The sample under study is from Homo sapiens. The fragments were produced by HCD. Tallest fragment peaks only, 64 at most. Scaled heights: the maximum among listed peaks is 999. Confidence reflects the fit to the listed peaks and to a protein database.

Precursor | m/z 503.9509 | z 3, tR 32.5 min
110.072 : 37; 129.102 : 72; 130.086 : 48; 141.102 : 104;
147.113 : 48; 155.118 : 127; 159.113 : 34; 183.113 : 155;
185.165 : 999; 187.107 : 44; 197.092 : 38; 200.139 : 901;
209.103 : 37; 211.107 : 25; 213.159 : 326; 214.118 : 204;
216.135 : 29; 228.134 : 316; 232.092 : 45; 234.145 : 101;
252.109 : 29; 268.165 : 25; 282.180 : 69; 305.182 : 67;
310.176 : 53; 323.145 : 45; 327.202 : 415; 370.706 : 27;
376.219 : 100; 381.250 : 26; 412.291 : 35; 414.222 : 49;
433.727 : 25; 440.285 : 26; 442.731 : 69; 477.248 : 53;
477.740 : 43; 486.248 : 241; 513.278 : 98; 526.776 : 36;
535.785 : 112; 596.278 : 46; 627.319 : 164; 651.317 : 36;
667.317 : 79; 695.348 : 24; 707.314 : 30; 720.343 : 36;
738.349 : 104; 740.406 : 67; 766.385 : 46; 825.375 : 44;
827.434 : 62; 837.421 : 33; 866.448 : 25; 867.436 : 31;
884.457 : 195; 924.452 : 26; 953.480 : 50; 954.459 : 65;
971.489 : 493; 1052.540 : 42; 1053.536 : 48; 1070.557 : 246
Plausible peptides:
1. IVNIVSGSLNHAASK	0.99
Calculated mass: 1508.8311 Da
Precursor error: -0.1 ppm
Intensity explained: 85%
Protein match: Serine--tRNA ligase, cytoplasmic (SARS1, P49591)
Position in protein: 361-375
Fragment assignments: 110.072 [imm(H)]; 129.102 [y1-H2O]; 130.086 [y1-NH3]; 147.113 [y1]; 159.113 [internal VS-CO]; 185.165 [a2]; 187.107 [internal VS]; 200.139 [internal NI-CO]; 209.103 [internal HA]; 213.159 [b2]; 214.118 [internal VN]; 216.135 [y2-H2O]; 228.134 [internal NI]; 232.092 [internal SGS]; 234.145 [y2]; 252.109 [internal NH]; 305.182 [y3]; 310.176 [b3-NH3]; 323.145 [internal NHA]; 327.202 [b3]; 370.706 [y7(2+)]; 376.219 [y4]; 412.291 [a4]; 414.222 [y8(2+)]; 433.727 [y9-H2O(2+)]; 440.285 [b4]; 442.731 [y9(2+)]; 477.248 [y10-H2O(2+)]; 477.740 [y10-NH3(2+)]; 486.248 [y10(2+)]; 513.278 [y5]; 526.776 [y11-H2O(2+)]; 535.785 [y11(2+)]; 627.319 [y6]; 740.406 [y7]; 827.434 [y8]; 866.448 [y9-H2O]; 867.436 [y9-NH3]; 884.457 [y9]; 953.480 [y10-H2O]; 954.459 [y10-NH3]; 971.489 [y10]; 1052.540 [y11-H2O]; 1053.536 [y11-NH3]; 1070.557 [y11]